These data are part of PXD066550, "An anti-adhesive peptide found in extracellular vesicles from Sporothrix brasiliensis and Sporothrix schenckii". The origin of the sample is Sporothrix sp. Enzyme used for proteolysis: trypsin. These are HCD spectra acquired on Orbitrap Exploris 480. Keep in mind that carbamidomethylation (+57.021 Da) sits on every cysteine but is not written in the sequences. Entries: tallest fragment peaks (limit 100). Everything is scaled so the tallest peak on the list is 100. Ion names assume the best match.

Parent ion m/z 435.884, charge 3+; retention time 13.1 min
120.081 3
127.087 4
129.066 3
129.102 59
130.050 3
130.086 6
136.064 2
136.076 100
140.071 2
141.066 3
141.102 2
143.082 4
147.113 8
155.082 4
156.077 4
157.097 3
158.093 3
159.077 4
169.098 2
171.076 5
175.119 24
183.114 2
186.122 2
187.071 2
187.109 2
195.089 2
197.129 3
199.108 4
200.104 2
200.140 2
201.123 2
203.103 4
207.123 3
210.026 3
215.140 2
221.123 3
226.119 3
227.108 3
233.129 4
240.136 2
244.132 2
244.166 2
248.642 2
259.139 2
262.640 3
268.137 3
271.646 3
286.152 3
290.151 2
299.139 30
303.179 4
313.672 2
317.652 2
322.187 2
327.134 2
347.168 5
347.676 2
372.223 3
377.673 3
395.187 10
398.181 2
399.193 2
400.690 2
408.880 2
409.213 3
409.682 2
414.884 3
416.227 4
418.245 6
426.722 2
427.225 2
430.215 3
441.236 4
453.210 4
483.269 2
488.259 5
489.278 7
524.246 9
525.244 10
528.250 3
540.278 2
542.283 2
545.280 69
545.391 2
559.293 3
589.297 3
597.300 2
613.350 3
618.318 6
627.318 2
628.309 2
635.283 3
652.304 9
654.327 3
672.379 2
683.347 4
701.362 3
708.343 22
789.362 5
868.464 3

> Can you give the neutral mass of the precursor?
Neutral mass = 3 × (m/z − 1.00728) = 1304.630 Da.

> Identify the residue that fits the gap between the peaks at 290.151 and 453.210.
The gap is 163.059, which matches tyrosine (Y), residue mass 163.063.

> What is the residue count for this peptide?
Length: 11 residues.

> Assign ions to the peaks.
175.119: y1
290.151: y2
453.210: y3
227.108: y3^2+
524.246: y4
652.304: y5
789.362: y6
395.187: y6^2+
525.244: y8^2+
589.297: y9^2+
129.066: b2
259.139: b5^2+
654.327: b6
427.225: b8^2+
158.093: y1-NH3
635.283: y5-NH3
317.652: y5-H2O^2+
240.136: b3-NH3
169.098: b4-NH3^2+
430.215: p-NH3^3+
398.181: internal PYH
136.076: imm. Y

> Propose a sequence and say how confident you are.
#1 GAKPYHQAYDR (99%)

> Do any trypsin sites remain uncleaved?
No missed sites.